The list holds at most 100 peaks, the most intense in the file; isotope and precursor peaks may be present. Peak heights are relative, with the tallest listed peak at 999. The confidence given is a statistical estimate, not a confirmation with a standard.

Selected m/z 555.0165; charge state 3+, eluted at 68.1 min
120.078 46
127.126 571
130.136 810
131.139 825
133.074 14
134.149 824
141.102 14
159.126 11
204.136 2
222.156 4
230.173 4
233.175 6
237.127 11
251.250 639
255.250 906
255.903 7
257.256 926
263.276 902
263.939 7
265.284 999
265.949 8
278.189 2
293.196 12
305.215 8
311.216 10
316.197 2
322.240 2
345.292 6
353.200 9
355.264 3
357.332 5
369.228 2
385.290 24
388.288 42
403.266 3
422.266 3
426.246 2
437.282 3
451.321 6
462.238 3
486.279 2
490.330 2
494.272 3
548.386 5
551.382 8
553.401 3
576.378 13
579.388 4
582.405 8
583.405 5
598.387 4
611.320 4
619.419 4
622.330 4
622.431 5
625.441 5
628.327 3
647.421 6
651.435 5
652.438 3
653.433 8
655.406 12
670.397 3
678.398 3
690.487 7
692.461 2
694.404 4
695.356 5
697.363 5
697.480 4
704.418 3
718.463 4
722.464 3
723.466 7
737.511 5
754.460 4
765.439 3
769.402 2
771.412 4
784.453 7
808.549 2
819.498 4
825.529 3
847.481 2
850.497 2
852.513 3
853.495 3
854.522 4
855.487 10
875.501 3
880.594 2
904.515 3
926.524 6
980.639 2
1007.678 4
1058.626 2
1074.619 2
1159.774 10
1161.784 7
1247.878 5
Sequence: (tmtpro)-K(tmtpro)AAEGFK(tmtpro)
Chance of being right: 0.90
Close rivals: none close
PTMs: a TMTpro tag on the N-terminus, a TMTpro tag on K1 and a TMTpro tag on K7
Elemental formula: C58[13C]21H130N12[15N]6O19
Intensity explained: 39%
Bonds covered: 6 of 6
Neutral mass: 1662.028 Da
Interpreted peaks: imm. F = 120.078, reporter = 127.126, reporter = 130.136, reporter = 131.139, reporter = 134.149, intact tag = 305.215, y1 = 451.321, y2 = 598.387, y3 = 655.406, b1 = 737.511, y4 = 784.453, b2 = 808.549, y5 = 855.487, y6 = 926.524

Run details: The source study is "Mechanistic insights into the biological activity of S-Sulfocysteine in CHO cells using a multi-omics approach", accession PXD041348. This sample is of Cricetulus griseus origin. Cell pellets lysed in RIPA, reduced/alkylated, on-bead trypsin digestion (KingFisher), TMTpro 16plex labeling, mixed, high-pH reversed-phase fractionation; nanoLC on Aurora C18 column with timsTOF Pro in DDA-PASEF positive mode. Protease used: trypsin. Instrument: timsTOF Pro.